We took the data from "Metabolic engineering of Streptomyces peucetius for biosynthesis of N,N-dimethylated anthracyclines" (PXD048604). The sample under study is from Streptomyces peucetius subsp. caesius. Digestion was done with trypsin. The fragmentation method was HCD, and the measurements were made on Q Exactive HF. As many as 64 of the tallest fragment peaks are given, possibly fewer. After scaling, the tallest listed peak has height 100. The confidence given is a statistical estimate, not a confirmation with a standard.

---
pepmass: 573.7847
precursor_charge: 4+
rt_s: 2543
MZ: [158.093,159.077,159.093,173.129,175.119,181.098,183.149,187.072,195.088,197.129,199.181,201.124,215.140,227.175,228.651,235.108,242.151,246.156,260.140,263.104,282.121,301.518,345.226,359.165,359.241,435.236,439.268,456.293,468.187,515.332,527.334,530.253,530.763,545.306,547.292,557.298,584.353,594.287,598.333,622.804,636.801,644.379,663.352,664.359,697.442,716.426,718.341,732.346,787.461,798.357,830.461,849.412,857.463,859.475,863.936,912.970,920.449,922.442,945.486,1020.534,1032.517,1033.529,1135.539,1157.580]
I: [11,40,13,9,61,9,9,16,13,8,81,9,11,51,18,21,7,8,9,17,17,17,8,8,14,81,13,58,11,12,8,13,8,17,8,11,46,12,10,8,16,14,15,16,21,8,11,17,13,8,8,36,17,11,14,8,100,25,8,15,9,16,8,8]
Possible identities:
  DASGHVGFGHGIHYC(+57.02)LGAPLAR | 99%
Modified residues: carbamidomethylation on C15 | Mass error: +3.4 ppm | Intensity explained: 37% | Measured neutral mass: 2291.110 Da
Explained peaks:
158.093,y1-NH3
159.077,a2
175.119,y1
187.072,b2
228.651,y4++
242.151,LGA internal
246.156,y2
282.121,SGH internal
359.241,y3
439.268,y4-NH3
456.293,y4
468.187,b5
527.334,y5
584.353,y6
636.801,b13++
664.359,y12++
697.442,y7
718.341,b14++
798.357,b15++
857.463,y8
912.970,y17++
1020.534,y9
1135.539,b12
1157.580,y10